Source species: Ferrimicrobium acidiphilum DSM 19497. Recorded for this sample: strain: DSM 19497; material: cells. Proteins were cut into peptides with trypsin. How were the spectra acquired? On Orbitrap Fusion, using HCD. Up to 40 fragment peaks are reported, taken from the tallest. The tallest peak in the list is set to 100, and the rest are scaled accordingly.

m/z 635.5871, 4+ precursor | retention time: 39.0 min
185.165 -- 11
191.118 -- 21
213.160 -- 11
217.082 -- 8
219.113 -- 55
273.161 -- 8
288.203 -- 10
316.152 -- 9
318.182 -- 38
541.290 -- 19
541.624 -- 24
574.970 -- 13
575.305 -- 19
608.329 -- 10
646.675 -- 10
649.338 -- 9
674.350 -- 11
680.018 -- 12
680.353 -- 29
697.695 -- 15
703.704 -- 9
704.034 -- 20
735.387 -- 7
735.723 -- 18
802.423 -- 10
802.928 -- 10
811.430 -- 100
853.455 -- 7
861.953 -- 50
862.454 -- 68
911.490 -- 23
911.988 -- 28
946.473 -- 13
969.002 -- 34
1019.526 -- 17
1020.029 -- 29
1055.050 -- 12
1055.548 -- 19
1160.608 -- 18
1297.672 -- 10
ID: FAVLATDVTPNLHTIDTTHVFAR
Match confidence: confident
Modifications: none; Molecular formula: C115H179N31O34; Error: -1.5 ppm; Explained intensity: 89%; Bonds covered: 11 of 22; Source protein: Type I restriction enzyme EcoKI subunit R (FEAC_19760, A0A0D8FT05); Residues: 1333-1355; Organism: Ferrimicrobium acidiphilum; Observed mass: 2538.319 Da
Peak identities: 185.165 [VL-CO internal], 191.118 [a(2)], 213.160 [VL internal], 217.082 [TD internal], 219.113 [b(2)], 316.152 [TDV internal], 318.182 [b(3)], 541.290 [y(14)^3], 541.624 [y(14)^3 iso1], 574.970 [y(15)^3], 575.305 [y(15)^3 iso1], 649.338 [y(11)^2], 680.018 [y(18)^3], 680.353 [y(18)^3 iso1], 703.704 [y(19)^3], 704.034 [y(19)^3 iso1], 802.423 [y(14)-H2O^2], 802.928 [y(14)-H2O^2 iso1], 811.430 [y(14)^2], 861.953 [y(15)^2], 862.454 [y(15)^2 iso1], 911.490 [y(16)^2], 911.988 [y(16)^2 iso1], 946.473 [y(8)], 969.002 [y(17)^2], 1019.526 [y(18)^2], 1020.029 [y(18)^2 iso1], 1055.050 [y(19)^2], 1055.548 [y(19)^2 iso1], 1160.608 [y(10)], 1297.672 [y(11)]